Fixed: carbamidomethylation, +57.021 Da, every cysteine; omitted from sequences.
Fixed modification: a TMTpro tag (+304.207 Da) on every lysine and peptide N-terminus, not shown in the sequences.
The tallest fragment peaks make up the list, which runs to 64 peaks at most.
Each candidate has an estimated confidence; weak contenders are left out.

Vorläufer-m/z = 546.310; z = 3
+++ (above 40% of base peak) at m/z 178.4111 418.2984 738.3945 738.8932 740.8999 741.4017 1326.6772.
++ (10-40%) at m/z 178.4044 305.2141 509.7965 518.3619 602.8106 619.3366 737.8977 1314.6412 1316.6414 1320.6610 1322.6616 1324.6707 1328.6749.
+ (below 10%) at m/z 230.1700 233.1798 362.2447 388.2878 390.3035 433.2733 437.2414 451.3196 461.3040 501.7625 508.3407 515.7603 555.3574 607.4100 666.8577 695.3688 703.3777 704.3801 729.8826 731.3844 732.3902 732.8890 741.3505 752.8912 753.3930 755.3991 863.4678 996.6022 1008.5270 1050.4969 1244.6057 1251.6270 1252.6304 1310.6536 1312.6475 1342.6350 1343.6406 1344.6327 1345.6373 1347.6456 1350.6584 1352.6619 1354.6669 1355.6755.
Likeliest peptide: ANEFLEVGK + a sodium ion in place of a proton (+21.982 Da) (site open)
ID confidence: high, 90%
Protein: Eukaryotic translation initiation factor 3 subunit A (EIF3A, Q14152)
Residues: 15-23
Protein's organism: Homo sapiens
Observed mass: 1635.908 Da
Annotated peaks: [(451.3196, "y_1+"), (508.3407, "y_2+"), (607.4100, "y_3+"), (509.7965, "y_6++"), (619.3366, "b_3+"), (741.4017, "y_4-NH3+"), (305.2141, "tag ion")]

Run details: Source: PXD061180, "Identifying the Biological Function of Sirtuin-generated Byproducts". Derived from Homo sapiens. Sample details: strain: HCT116; material: cell lysate; extract: soluble fraction after 48-58 °C heat gradient; multiplexed treatments: water control, O-acetyl-ADP-ribose, ADP-ribose, nicotinamide, NAD, AMP (1 mM each). Digestion: trypsin. The measurements used Orbitrap Fusion Lumos as the mass spectrometer and HCD for fragmentation.